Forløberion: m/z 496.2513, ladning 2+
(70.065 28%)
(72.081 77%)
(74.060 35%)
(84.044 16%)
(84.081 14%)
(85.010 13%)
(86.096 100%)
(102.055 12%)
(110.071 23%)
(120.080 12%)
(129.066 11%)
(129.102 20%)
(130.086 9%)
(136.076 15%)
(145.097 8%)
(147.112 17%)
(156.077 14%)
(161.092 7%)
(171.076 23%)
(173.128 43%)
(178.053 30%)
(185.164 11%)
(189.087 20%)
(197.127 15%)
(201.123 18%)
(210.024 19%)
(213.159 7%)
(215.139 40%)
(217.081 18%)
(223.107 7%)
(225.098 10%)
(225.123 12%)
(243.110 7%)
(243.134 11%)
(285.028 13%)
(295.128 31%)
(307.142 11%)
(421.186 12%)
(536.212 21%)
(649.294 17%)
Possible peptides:
#1 ELVLDNC[+57.0215]K via the M+1 peak (90%)
Mods: carbamidomethylation on C7
Theoretical neutral mass: 989.4852 Da
Cleavages seen: 6 of 7
Neutral mass: 990.488 Da (M+1 peak)
Order not shown by the fragments: E1-L2
Assignments:
* 147.11 = y1
* 307.14 = y2
* 421.19 = y3
* 536.21 = y4
* 649.29 = y5
* 243.13 = b2
* 129.10 = y1-18
* 130.09 = y1-17
* 225.12 = b2-18
* 102.06 = a1
* 215.14 = a2
* 185.16 = int LV-28
* 213.16 = int LV
* 72.08 = imm(V)
* 84.04 = imm(E-18)
* 84.08 = imm(K-17)
* 86.10 = imm(L/I)

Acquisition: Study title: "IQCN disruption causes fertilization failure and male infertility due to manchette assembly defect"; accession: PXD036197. The biological material was derived from Mus musculus. Sample conditions: strain: C57BL/6J; material: testis; time: 8 weeks of age; extract: calmodulin immunoprecipitation eluate. For digestion, trypsin was used. The instrument used was Q Exactive HF. Fragments with a clear isotope pattern were recalculated as singly charged ions.